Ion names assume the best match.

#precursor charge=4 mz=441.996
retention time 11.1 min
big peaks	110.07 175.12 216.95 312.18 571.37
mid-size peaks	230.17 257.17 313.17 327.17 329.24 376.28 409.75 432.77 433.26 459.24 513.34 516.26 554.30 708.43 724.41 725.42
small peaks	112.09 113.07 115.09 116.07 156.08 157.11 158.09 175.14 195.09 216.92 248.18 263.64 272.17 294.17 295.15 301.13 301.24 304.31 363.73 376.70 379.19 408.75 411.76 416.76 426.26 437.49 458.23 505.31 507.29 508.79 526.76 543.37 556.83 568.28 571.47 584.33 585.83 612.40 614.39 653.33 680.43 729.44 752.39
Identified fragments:
ion	m/z
immonium H	110.07
intact tag	230.17
y2²⁺	257.17
y2	513.34
y1	376.28
b2	459.24
b3	516.26
b4²⁺	327.17
y6²⁺	507.29
b5	752.39
b4	653.33
b8-H2O²⁺	568.28
y7²⁺	556.83
y5-H2O²⁺	416.76
b7²⁺	526.76
y3	612.40
b5²⁺	376.70
b6²⁺	458.23
parent-H2O⁴⁺	437.49
First choice: [+229.1629]-NDGHVYHTVHK[+229.1629] [0.99]
Modified residues: a TMT 6/10/11-plex tag on the N-terminus and a TMT 6/10/11-plex tag on K11
Formula: C73[13C]8H123N21[15N]2O21
Bond coverage: 9 of 10
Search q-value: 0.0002
From protein: Sodium-dependent phosphate transporter 2 (Slc20a2, Q63488)
Order taken from the database: N1-D2

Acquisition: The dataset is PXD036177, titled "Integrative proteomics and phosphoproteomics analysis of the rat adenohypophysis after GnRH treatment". Origin (species): Rattus norvegicus. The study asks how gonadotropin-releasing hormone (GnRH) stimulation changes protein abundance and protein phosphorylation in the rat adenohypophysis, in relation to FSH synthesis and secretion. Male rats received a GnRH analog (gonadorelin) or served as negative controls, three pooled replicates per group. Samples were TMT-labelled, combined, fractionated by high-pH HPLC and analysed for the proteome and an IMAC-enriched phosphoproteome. The proteins underwent trypsin digestion. The spectra come from Q Exactive HF, and fragmentation was by HCD.